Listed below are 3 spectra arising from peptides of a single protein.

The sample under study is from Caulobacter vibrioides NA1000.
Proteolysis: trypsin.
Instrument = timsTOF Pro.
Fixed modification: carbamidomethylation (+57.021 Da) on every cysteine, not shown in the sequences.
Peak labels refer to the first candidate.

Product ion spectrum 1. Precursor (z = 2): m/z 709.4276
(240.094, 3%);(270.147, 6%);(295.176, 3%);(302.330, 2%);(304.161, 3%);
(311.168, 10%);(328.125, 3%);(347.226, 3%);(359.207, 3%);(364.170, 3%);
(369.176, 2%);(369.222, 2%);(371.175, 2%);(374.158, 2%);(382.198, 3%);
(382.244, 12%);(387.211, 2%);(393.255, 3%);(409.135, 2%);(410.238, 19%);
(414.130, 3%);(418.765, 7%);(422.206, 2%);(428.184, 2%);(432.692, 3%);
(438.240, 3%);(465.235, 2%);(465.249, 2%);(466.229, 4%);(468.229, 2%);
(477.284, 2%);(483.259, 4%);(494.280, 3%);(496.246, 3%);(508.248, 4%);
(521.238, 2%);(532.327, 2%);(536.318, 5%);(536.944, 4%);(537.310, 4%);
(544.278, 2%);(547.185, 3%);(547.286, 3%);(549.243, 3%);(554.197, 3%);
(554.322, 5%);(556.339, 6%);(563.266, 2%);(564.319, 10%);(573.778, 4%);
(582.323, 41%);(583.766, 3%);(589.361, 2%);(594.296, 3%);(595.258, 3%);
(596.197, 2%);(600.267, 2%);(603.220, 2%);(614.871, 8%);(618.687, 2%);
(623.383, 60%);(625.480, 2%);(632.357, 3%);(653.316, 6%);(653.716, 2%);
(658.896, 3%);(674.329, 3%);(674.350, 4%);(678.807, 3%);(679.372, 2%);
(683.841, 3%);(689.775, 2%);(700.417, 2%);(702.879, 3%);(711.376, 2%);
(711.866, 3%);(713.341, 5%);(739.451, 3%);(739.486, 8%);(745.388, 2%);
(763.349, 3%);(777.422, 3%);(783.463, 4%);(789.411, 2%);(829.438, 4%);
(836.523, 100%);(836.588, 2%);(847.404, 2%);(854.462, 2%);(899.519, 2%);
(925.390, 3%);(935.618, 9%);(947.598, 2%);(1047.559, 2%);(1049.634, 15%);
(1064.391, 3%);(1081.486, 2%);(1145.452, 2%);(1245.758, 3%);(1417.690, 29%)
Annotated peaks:
y3+: 347.226
y7+: 739.486
y8+: 836.523
y8++: 418.765
y10+: 1049.634
y12+: 1245.758
y12++: 623.383
y13++: 658.896
b3+: 270.147
b5+: 483.259
b6+: 582.323
b7+: 679.372
y12-NH3++: 614.871
b5-H2O+: 465.249
b5-NH3+: 466.229
b6-H2O+: 564.319
precursor-H2O++: 700.417
PVNV internal: 410.238
Leading candidate: TAPVNVPPPVVVTK 99%

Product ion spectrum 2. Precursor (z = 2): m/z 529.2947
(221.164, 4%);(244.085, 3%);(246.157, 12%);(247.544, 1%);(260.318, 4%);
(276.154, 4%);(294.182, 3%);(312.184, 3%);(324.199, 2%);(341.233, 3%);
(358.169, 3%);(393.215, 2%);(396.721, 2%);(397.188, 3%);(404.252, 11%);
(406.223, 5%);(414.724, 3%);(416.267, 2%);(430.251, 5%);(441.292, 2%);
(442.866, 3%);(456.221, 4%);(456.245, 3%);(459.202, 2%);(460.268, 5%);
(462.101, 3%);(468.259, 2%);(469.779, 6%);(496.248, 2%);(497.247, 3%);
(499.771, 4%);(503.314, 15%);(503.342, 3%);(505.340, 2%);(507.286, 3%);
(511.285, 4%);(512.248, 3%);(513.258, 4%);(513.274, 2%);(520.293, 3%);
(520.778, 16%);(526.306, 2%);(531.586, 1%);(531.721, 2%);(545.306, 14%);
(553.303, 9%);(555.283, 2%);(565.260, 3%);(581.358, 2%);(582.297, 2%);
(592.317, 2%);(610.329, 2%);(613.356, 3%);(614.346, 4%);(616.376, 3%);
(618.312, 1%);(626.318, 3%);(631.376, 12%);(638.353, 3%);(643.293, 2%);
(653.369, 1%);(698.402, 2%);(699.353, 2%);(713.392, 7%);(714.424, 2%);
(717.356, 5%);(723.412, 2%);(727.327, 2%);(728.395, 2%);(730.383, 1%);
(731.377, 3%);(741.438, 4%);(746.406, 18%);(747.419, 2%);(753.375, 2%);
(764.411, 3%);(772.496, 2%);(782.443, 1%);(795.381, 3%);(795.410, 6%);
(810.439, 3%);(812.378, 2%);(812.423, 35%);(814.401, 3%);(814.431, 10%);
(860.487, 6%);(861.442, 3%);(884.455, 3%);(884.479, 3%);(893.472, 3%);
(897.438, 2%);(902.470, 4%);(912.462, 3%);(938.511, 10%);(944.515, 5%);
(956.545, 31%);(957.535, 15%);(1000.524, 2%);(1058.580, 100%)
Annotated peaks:
y2+: 276.154
y3+: 404.252
y4+: 503.314
y5+: 631.376
y6+: 746.406
y7++: 430.251
y8+: 956.545
b5+: 555.283
b7+: 782.443
b8++: 456.245
y5-H2O+: 613.356
y5-NH3+: 614.346
y6-H2O+: 728.395
b3-H2O+: 294.182
b8-H2O+: 893.472
precursor-H2O++: 520.293
precursor-NH3++: 520.778
PLDQV internal: 553.303
Leading candidate: TPLDQVKEK 99%

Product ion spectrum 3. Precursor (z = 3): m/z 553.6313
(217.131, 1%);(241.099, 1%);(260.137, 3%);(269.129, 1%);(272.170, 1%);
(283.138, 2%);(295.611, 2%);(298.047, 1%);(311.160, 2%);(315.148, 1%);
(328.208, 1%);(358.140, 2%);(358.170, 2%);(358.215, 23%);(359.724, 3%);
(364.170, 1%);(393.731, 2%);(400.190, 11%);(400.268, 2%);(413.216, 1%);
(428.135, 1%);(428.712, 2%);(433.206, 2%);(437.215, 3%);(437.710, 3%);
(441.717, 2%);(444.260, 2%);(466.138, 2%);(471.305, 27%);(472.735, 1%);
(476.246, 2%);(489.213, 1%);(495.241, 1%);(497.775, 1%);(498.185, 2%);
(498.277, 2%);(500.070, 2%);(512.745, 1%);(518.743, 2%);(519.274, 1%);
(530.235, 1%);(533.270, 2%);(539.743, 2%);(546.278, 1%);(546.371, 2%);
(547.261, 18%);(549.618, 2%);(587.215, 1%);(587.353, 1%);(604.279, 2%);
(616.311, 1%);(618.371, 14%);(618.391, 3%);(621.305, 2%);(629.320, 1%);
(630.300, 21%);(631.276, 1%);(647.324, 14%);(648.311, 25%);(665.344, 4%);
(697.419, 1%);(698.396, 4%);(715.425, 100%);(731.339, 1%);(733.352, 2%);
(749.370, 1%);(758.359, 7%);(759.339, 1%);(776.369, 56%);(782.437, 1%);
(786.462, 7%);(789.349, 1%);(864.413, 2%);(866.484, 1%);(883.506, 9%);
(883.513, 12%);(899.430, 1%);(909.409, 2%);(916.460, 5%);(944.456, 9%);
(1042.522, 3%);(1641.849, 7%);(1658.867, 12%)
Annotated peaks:
y2+: 272.170
y3+: 400.268
y4+: 471.305
y5+: 618.371
y6+: 715.425
y6++: 358.215
y7+: 786.462
y7++: 393.731
y8+: 883.513
b3+: 400.190
b4+: 547.261
b5+: 648.311
b6+: 776.369
b7++: 437.215
b8+: 944.456
b8++: 472.735
b11++: 630.300
y6-NH3+: 698.396
y8-NH3+: 866.484
y9-NH3++: 497.775
b4-NH3+: 530.235
b5-NH3+: 631.276
b6-H2O+: 758.359
b6-NH3+: 759.339
b9-NH3++: 512.745
b11-H2O++: 621.305
a8+: 916.460
precursor+: 1658.867
PAPF internal: 413.216
PFAK internal: 444.260
Leading candidate: RQDFTQPAPFAKPR 99%

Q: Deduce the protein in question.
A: DUF1353 domain-containing protein (CCNA_00218, A0A0H3C324).

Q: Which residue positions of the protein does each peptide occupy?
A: RQDFTQPAPFAKPR (176-189), TAPVNVPPPVVVTK (217-230), TPLDQVKEK (231-239).

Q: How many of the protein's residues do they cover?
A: covered=37; length=248 residues; coverage=15%